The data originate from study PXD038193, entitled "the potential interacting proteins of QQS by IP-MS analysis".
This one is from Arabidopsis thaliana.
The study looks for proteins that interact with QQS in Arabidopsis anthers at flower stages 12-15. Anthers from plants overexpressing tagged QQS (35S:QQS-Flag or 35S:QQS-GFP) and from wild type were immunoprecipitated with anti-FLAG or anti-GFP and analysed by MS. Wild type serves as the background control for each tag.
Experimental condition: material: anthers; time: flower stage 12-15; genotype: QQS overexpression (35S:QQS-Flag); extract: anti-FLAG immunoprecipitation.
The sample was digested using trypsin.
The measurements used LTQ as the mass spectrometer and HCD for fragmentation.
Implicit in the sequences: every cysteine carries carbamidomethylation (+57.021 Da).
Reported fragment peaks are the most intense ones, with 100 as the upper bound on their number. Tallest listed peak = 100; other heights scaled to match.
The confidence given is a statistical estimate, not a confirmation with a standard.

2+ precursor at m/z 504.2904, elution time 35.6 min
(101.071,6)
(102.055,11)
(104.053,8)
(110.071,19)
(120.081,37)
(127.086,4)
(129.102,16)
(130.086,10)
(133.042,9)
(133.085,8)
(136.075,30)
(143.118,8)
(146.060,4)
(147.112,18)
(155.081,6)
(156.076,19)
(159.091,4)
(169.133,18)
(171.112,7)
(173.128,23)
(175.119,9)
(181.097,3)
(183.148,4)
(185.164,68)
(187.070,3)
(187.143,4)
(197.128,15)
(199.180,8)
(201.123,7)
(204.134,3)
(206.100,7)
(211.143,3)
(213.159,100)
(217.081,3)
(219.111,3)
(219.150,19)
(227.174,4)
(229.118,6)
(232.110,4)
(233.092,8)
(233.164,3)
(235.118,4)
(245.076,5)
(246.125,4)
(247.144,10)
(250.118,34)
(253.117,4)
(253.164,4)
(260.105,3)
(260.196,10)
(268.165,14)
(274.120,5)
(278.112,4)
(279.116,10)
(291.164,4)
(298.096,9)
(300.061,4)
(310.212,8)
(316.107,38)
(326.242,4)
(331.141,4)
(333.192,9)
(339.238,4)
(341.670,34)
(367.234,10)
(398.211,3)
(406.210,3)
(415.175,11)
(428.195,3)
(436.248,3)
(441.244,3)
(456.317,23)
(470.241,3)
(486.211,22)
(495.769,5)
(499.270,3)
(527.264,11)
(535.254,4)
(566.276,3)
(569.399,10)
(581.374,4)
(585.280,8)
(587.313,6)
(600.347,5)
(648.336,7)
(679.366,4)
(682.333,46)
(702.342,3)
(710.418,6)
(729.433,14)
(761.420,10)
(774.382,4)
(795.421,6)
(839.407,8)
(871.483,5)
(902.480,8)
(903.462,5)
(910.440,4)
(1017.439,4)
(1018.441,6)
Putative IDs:
- VLIPVAVCH (0.99)
Molecular formula: C46H78N12O11S; Monoisotopic mass: 1006.5634 Da; Precursor error: +2.8 ppm; Bonds covered: 7 of 8; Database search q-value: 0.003; Termini: one end was not made by the enzyme; Stretches of unproven order: V1-L2
Matched peaks:
156.076 → y1 +H
316.107 → y2 +C
415.175 → y3 +V
486.211 → y4 +A
585.280 → y5 +V
682.333 → y6 +P
341.670 → y6^2
795.421 → y7 +I
398.211 → y7^2
213.159 → b2 +VL
326.242 → b3 +I
298.096 → y2-H2O
185.164 → a2
268.165 → int(PVA)
310.212 → int(IPV)
331.141 → int(AVC)
367.234 → int(PVAV)
527.264 → int(PVAVC)
110.071 → immonium H
133.042 → immonium C(cam)